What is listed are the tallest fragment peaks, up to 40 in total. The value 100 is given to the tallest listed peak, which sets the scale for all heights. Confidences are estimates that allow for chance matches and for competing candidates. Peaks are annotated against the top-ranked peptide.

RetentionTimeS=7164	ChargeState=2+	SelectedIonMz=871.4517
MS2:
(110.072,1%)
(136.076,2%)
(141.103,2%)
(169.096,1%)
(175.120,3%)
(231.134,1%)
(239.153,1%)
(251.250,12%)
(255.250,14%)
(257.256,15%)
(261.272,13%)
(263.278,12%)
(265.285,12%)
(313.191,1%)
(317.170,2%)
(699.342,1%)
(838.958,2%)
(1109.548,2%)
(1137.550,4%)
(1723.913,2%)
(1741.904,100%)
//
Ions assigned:
175.12,y1 +R
699.34,b3 +[+304.2071]-YAC[+57.0215]
1741.90,parent
136.08,Y immonium
Matches:
1) [+304.2071]-YAC[+57.0215]GLWGLSPASR (60%)
Observed mass: 1740.889 Da

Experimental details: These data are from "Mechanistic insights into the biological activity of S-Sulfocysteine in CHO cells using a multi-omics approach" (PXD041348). Derived from Cricetulus griseus. The peptides come from proteins digested with trypsin. Measured on timsTOF Pro.